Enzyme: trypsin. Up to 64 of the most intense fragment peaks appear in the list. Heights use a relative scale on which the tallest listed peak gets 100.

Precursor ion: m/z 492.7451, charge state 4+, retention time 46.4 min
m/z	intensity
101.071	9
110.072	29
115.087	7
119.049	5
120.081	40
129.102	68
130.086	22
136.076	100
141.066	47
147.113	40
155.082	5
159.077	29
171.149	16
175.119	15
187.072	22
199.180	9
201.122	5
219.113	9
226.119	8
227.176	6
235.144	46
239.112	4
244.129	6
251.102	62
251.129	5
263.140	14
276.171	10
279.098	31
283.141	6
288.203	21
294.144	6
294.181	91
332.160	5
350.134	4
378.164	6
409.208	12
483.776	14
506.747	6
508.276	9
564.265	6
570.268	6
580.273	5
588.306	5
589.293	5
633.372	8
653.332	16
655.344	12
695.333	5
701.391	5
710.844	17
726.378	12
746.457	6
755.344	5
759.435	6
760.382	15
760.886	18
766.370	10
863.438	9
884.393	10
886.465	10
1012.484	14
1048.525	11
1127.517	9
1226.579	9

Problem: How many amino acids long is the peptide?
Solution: 17 residues in total.

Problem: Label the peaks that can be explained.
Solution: 147.113 (y1) | 294.181 (y2) | 409.208 (y3) | 508.276 (y4) | 655.344 (y5) | 726.378 (y6) | 863.438 (y7) | 1048.525 (y9) | 589.293 (y10^2) | 653.332 (y11^2) | 710.844 (y12^2) | 760.382 (y13^2) | 187.072 (b2) | 350.134 (b3) | 129.102 (y1-H2O) | 130.086 (y1-NH3) | 276.171 (y2-H2O) | 580.273 (y10-H2O^2) | 159.077 (a2) | 219.113 (AF internal) | 235.144 (YV-CO internal) | 244.129 (DK internal) | 251.102 (DY-CO internal) | 263.140 (YV internal) | 279.098 (DY internal) | 378.164 (DYV internal) | 101.071 (Q immonium) | 110.072 (H immonium) | 120.081 (F immonium) | 136.076 (Y immonium) | 760.886 (y13^2 M+1)

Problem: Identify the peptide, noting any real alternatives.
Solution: ADYVVDKEGQHAFVDFK (prob. 0.99)

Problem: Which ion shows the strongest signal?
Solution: You are looking at Y immonium at m/z 136.076, which corresponds to the immonium ion of tyrosine.

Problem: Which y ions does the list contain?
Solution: y1, y2, y3, y4, y5, y6, y7, y9, y10, y11, y12 and y13.

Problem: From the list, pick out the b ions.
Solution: b2 and b3.